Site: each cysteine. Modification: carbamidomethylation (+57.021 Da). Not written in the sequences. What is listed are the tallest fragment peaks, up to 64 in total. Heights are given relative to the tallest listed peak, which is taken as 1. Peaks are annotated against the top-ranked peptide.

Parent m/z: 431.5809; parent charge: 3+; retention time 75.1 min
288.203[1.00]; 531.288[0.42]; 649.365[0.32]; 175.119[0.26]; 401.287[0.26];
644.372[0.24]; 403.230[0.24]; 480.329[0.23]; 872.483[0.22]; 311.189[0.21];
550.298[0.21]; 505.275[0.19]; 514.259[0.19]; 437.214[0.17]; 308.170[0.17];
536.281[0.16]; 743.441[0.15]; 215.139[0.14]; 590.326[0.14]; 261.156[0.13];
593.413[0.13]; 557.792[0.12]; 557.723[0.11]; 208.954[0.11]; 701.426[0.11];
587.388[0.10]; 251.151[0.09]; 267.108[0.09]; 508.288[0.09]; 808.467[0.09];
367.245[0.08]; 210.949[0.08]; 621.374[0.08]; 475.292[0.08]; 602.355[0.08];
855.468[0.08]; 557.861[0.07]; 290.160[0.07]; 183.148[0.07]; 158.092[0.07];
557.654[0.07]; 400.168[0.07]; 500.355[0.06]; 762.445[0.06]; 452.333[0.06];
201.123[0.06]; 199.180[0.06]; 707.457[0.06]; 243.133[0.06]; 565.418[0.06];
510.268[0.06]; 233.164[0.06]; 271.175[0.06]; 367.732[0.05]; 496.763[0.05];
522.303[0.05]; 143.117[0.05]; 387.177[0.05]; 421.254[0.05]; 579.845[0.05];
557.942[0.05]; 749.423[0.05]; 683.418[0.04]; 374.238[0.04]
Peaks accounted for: y2 288.203; y4 531.288; b6 649.365; y1 175.119; y5 644.372; y3 403.230; y7 872.483; b5 550.298; y8(2+) 505.275; y4-NH3 514.259; internal GLHQ(+0.98) 437.214; internal GLH 308.170; y6 743.441; y10(2+) 590.326; internal LH 251.151; internal HQ(+0.98) 267.108; a6 621.374; y1-NH3 158.092; b7 762.445; y2-NH3 271.175; y8-NH3(2+) 496.763; a5 522.303; a2 143.117; b4 421.254
Best candidate: LGLHQ(+0.98)VLQDLR
Est. probability: 0.99
Calculated monoisotopic mass: 1291.7248 Da
Explained intensity: 56%
Source protein: Protein diaphanous homolog 1 (DIAPH1, O60610)
Protein positions: 341-351
Precursor neutral mass: 1291.721 Da

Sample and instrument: organism=Homo sapiens. Proteolytic enzyme: trypsin. Spectra were acquired by HCD fragmentation.